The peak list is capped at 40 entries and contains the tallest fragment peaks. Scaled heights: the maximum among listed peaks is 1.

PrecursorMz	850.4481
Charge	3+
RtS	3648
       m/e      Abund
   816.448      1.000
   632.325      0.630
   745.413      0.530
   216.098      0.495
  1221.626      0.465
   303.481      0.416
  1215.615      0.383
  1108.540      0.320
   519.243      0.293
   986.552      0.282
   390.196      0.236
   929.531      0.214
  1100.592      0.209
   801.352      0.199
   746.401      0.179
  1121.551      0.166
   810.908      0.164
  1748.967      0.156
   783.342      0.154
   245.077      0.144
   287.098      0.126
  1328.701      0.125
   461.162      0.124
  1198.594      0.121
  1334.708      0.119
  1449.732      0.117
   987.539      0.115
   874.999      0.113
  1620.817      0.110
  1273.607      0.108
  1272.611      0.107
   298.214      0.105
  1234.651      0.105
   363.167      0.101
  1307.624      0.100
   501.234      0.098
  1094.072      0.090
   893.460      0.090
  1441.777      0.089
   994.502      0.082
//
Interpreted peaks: 390.196 y3 +NEK, 519.243 y4 +E, 632.325 y5 +L, 745.413 y6 +I, 816.448 y7 +A, 929.531 y8 +L, 986.552 y9 +G, 1100.592 y10 +N, 1215.615 y11 +D, 1328.701 y12 +I, 1441.777 y13 +L, 1748.967 y16 +PPI, 874.999 y16++, 1094.072 y20++, 216.098 b2 +TN, 363.167 b3 +F, 801.352 b7, 1108.540 b10 +PPI, 1221.626 b11 +L, 1334.708 b12 +I, 1449.732 b13 +D, 1620.817 b15 +NG, 810.908 b15++, 501.234 y4-H2O, 1198.594 y11-NH3, 783.342 b7-H2O, 287.098 internal DNG, 298.214 internal LAI
Proposed peptide: TNFEATHPPILIDNGLAILENEK (99%)
PTMs: none | Monoisotopic mass: 2548.3173 Da | Mass error: +2.0 ppm | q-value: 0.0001

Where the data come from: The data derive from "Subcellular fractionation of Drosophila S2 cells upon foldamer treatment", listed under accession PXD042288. Sample: Drosophila melanogaster. The sample: material: cultured cells; medium: Schneider's Drosophila medium; time: 48 h. The peptides result from digestion with trypsin. Note that the data were acquired on Q Exactive HF with HCD fragmentation.